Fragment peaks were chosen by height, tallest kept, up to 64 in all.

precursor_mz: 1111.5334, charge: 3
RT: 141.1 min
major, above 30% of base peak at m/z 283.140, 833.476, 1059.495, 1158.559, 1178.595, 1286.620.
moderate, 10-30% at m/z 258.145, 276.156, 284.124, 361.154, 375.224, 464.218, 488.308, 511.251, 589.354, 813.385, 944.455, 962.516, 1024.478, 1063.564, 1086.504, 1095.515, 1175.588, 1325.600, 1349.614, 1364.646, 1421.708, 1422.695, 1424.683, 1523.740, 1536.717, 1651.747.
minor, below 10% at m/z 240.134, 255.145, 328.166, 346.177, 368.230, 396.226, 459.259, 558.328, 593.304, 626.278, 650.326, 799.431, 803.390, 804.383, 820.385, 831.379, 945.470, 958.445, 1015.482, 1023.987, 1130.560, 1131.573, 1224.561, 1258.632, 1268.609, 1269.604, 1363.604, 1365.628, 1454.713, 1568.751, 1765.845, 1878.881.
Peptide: TVC[Carbamidomethyl]IYGHLDVQPANIDDGWDTEPFTLVEK
Estimated probability: 99%
Calculated mass: 3331.5707 Da | Matched intensity: 68% | Bond coverage: 17 of 28 | Protein match: Cytosolic non-specific dipeptidase (CNDP2, A0A671W6L7) | Organism: Sparus aurata
Ion assignments:
258.15 y2-H2O+
276.16 y2+
283.14 PAN internal
328.17 PFT-H2O internal
346.18 PFT internal
361.15 b3+
375.22 y3+
396.23 VQPA internal
459.26 PFTL internal
488.31 y4+
511.25 PANID internal
558.33 PFTLV internal
589.35 y5+
626.28 PANIDD internal
803.39 a7+
831.38 b7+
833.48 y7+
962.52 y8+
1015.48 y18-NH3++
1023.99 y18++
1059.50 b9+
1063.56 y9+
1130.56 a10+
1158.56 b10+
1178.60 y10+
1258.63 a11+
1268.61 b11-H2O+
1269.60 b11-NH3+
1286.62 b11+
1363.60 b24-H2O++
1454.71 b13+
1536.72 y13+
1568.75 b14+
1651.75 y14+
1878.88 y16+

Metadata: The origin of the sample is Sparus aurata. Sample conditions: material: liver; trial: overcrowding; time: 54 days. Proteins were digested with trypsin. The experiment used Q Exactive as its mass spectrometer.